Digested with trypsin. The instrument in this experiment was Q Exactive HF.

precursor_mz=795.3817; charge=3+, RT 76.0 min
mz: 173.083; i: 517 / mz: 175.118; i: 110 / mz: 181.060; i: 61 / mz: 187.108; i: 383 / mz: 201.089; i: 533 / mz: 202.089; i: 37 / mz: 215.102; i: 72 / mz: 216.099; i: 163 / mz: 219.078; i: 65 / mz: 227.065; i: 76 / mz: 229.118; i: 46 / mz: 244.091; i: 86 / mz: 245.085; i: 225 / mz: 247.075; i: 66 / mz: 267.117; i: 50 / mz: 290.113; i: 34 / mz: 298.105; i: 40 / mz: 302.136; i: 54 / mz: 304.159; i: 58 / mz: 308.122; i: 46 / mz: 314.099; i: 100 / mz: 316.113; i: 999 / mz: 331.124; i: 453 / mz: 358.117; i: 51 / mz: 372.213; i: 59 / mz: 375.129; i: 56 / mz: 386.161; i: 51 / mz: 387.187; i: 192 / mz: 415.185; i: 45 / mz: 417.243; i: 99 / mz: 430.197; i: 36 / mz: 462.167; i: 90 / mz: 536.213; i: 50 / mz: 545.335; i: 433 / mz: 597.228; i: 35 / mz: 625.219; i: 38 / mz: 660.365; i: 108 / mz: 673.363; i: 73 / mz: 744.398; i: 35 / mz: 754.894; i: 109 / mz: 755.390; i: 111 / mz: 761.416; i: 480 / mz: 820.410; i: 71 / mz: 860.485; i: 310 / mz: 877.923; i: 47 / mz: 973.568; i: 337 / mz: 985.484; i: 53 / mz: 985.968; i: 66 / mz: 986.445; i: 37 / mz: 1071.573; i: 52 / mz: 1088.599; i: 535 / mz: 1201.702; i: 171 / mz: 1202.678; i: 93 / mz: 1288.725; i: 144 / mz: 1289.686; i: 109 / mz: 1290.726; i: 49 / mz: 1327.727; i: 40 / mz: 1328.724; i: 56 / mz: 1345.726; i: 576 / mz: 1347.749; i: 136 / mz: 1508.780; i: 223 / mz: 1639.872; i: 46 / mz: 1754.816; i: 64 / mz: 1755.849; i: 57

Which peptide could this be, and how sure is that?
AEDVSQDMYGSIDLVTDKIER (confident)

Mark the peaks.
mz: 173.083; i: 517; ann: n/a / mz: 175.118; i: 110; ann: y1 / mz: 181.060; i: 61; ann: n/a / mz: 187.108; i: 383; ann: internal-VS / mz: 201.089; i: 533; ann: b2 / mz: 202.089; i: 37; ann: n/a / mz: 215.102; i: 72; ann: internal-DV / mz: 216.099; i: 163; ann: internal-SQ / mz: 219.078; i: 65; ann: internal-DM-28 / mz: 227.065; i: 76; ann: n/a / mz: 229.118; i: 46; ann: internal-ID / mz: 244.091; i: 86; ann: internal-QD / mz: 245.085; i: 225; ann: n/a / mz: 247.075; i: 66; ann: internal-DM / mz: 267.117; i: 50; ann: n/a / mz: 290.113; i: 34; ann: internal-YGS-18 / mz: 298.105; i: 40; ann: b3-18 / mz: 302.136; i: 54; ann: internal-DVS / mz: 304.159; i: 58; ann: y2 / mz: 308.122; i: 46; ann: internal-YGS / mz: 314.099; i: 100; ann: n/a / mz: 316.113; i: 999; ann: b3 / mz: 331.124; i: 453; ann: internal-SQD / mz: 358.117; i: 51; ann: n/a / mz: 372.213; i: 59; ann: y6-18(2+) / mz: 375.129; i: 56; ann: n/a / mz: 386.161; i: 51; ann: n/a / mz: 387.187; i: 192; ann: a4 / mz: 415.185; i: 45; ann: b4 / mz: 417.243; i: 99; ann: y3 / mz: 430.197; i: 36; ann: n/a / mz: 462.167; i: 90; ann: internal-SQDM / mz: 536.213; i: 50; ann: n/a / mz: 545.335; i: 433; ann: y4 / mz: 597.228; i: 35; ann: n/a / mz: 625.219; i: 38; ann: n/a / mz: 660.365; i: 108; ann: y5 / mz: 673.363; i: 73; ann: y12(2+) / mz: 744.398; i: 35; ann: y6-17 / mz: 754.894; i: 109; ann: y13(2+) / mz: 755.390; i: 111; ann: y13(2+) iso1 / mz: 761.416; i: 480; ann: y6 / mz: 820.410; i: 71; ann: y14(2+) / mz: 860.485; i: 310; ann: y7 / mz: 877.923; i: 47; ann: y15(2+) / mz: 973.568; i: 337; ann: y8 / mz: 985.484; i: 53; ann: y17(2+) / mz: 985.968; i: 66; ann: n/a / mz: 986.445; i: 37; ann: n/a / mz: 1071.573; i: 52; ann: y9-17 / mz: 1088.599; i: 535; ann: y9 / mz: 1201.702; i: 171; ann: y10 / mz: 1202.678; i: 93; ann: n/a / mz: 1288.725; i: 144; ann: y11 / mz: 1289.686; i: 109; ann: n/a / mz: 1290.726; i: 49; ann: n/a / mz: 1327.727; i: 40; ann: y12-18 / mz: 1328.724; i: 56; ann: y12-17 / mz: 1345.726; i: 576; ann: y12 / mz: 1347.749; i: 136; ann: n/a / mz: 1508.780; i: 223; ann: y13 / mz: 1639.872; i: 46; ann: n/a / mz: 1754.816; i: 64; ann: n/a / mz: 1755.849; i: 57; ann: n/a

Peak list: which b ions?
b2, b3 and b4.